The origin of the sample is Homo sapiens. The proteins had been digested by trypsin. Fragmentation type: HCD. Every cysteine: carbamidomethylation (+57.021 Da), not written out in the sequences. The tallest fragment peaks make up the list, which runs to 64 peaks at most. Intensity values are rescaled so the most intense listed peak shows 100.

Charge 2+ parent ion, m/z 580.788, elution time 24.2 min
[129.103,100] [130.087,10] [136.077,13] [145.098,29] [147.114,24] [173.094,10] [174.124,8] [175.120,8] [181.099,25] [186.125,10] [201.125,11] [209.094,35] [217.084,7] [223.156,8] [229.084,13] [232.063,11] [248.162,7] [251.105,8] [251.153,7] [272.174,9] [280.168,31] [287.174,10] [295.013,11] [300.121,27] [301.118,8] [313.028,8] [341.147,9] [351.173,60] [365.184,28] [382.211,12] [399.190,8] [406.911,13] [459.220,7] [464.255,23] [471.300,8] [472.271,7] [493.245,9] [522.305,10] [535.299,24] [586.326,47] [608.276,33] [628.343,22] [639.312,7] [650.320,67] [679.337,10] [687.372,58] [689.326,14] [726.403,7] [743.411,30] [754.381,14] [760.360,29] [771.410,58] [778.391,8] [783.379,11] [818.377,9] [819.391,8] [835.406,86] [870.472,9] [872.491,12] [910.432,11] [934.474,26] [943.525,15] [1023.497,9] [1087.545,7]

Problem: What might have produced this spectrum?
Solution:
#1 EPVGQDALGM[+15.9949]K - secure

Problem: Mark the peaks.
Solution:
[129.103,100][y(1)-H2O] [130.087,10][y(1)-NH3] [136.077,13][unassigned] [145.098,29][unassigned] [147.114,24][y(1)] [173.094,10][unassigned] [174.124,8][unassigned] [175.120,8][unassigned] [181.099,25][unassigned] [186.125,10][unassigned] [201.125,11][unassigned] [209.094,35][b(2)-H2O] [217.084,7][unassigned] [223.156,8][unassigned] [229.084,13][unassigned] [232.063,11][unassigned] [248.162,7][unassigned] [251.105,8][unassigned] [251.153,7][unassigned] [272.174,9][unassigned] [280.168,31][unassigned] [287.174,10][y(3)-CH4SO] [295.013,11][unassigned] [300.121,27][unassigned] [301.118,8][int. GQD] [313.028,8][unassigned] [341.147,9][unassigned] [351.173,60][y(3)] [365.184,28][b(4)-H2O] [382.211,12][int. PVGQ] [399.190,8][unassigned] [406.911,13][unassigned] [459.220,7][y(9)-NH3 2+] [464.255,23][y(4)] [471.300,8][y(5)-CH4SO] [472.271,7][unassigned] [493.245,9][b(5)-H2O] [522.305,10][unassigned] [535.299,24][y(5)] [586.326,47][y(6)-CH4SO] [608.276,33][b(6)-H2O] [628.343,22][unassigned] [639.312,7][unassigned] [650.320,67][y(6)] [679.337,10][unassigned] [687.372,58][unassigned] [689.326,14][unassigned] [726.403,7][unassigned] [743.411,30][unassigned] [754.381,14][unassigned] [760.360,29][y(7)-H2O] [771.410,58][y(8)-CH4SO] [778.391,8][y(7)] [783.379,11][unassigned] [818.377,9][y(8)-NH3] [819.391,8][unassigned] [835.406,86][y(8)] [870.472,9][y(9)-CH4SO] [872.491,12][unassigned] [910.432,11][unassigned] [934.474,26][y(9)] [943.525,15][unassigned] [1023.497,9][unassigned] [1087.545,7][unassigned]

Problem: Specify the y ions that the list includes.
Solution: y1, y3, y4, y5, y6, y7, y8 and y9.

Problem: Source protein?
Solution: Neurogenic locus notch homolog protein 3 (NOTCH3, Q9UM47), residues 1695 to 1705.